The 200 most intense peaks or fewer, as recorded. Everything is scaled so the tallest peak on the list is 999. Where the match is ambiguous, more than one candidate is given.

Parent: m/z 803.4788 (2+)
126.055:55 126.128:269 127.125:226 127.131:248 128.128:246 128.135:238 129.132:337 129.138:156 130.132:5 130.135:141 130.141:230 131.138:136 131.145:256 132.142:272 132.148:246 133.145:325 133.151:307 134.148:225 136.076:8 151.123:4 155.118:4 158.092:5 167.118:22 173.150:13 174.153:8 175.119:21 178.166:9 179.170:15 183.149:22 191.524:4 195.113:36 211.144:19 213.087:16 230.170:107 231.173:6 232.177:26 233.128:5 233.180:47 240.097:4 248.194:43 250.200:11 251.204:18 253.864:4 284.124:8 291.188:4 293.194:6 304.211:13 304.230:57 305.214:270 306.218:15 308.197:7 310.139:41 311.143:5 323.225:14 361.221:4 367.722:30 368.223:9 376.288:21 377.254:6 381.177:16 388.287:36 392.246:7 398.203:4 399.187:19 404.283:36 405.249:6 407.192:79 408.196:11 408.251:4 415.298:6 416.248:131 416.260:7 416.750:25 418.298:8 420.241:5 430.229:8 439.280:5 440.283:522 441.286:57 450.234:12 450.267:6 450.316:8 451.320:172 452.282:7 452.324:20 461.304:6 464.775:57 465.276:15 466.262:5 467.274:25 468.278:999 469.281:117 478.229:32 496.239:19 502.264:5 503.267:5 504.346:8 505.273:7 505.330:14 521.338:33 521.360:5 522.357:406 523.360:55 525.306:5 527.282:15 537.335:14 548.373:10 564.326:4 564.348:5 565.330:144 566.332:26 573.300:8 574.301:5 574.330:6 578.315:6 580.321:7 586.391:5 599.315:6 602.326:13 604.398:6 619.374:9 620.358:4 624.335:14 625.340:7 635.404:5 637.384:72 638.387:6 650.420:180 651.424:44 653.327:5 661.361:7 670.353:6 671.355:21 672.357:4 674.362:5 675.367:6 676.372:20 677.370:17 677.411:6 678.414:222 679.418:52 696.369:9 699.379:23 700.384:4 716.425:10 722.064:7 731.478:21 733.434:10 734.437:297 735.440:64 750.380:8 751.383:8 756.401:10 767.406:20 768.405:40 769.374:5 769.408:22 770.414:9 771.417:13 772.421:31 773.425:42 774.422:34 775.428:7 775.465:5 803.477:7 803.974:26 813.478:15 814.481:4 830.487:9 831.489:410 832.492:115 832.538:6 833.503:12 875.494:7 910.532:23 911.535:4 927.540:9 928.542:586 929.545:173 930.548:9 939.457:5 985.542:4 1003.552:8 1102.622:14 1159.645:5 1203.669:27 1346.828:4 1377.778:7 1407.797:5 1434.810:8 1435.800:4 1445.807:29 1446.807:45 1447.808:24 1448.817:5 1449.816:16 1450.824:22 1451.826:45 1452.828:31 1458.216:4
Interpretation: [+304.2071]-YPIPPPDAK[+304.2071] - very strong, 99%
Modifications: a TMTpro tag on the N-terminus and a TMTpro tag on K9 | Chemical formula: C64[13C]14H122N12[15N]4O19 | Precursor mass error: +0.4 ppm | Intensity explained: 85% | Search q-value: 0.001 | Precursor neutral mass: 1604.943 Da | Order taken from the database: none
What each peak is: 468.278 = b1; 928.542 = y6; 440.283 = a1; 831.489 = y5; 522.357 = y2; 129.132 = reporter; 133.145 = reporter; 133.151 = reporter; 734.437 = y4; 132.142 = reporter; 305.214 = intact tag; 126.128 = reporter; 131.145 = reporter; 127.131 = reporter; 128.128 = reporter; 132.148 = reporter; 128.135 = reporter; 130.141 = reporter; 127.125 = reporter; 134.148 = reporter; 678.414 = b3; 650.420 = a3; 929.545 = y6 isotope; 451.320 = y1; 129.138 = reporter; 565.330 = b2; 130.135 = reporter; 131.138 = reporter; 416.248 = y5++; 469.281 = b1 isotope; 832.492 = y5 isotope; 407.192 = int. PPPD; 637.384 = y3; 735.440 = y4 isotope; 464.775 = y6++; 441.286 = a1 isotope; 523.360 = y2 isotope; 679.418 = b3 isotope; 651.424 = a3 isotope; 310.139 = int. PPD; 195.113 = int. PP; 478.229 = int. PPPDA; 367.722 = y4++; 566.332 = b2 isotope; 416.750 = y5++ isotope; 910.532 = y6-H2O; 183.149 = int. PI-CO; 167.118 = int. PP-CO; 452.324 = y1 isotope; 211.144 = int. PI; 381.177 = int. PPDA; 213.087 = int. PD; 813.478 = y5-H2O; 306.218 = intact tag isotope; 465.276 = y6++ isotope; 505.330 = y2-NH3; 537.335 = a2; 833.503 = y5 2nd isotope; 408.196 = int. PPPD isotope; 716.425 = y4-H2O; 368.223 = y4++ isotope; 930.548 = y6 2nd isotope; 619.374 = y3-H2O; 136.076 = immonium Y; 504.346 = y2-H2O; 284.124 = int. PDA; 803.477 = precursor++; 308.197 = int. PIP; 638.387 = y3 isotope; 405.249 = int. PIPP; 130.132 = reporter; 311.143 = int. PPD isotope; 775.465 = b4; 620.358 = y3-NH3; 814.481 = y5-H2O isotope; 911.535 = y6-H2O isotope

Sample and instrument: Biological source: Rattus norvegicus. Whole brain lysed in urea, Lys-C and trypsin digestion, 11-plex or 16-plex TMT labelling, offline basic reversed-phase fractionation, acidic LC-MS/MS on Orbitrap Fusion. Experimental condition: material: whole brain. Proteolysis: trypsin. Peptides were fragmented with HCD and the spectra were recorded on Orbitrap Fusion.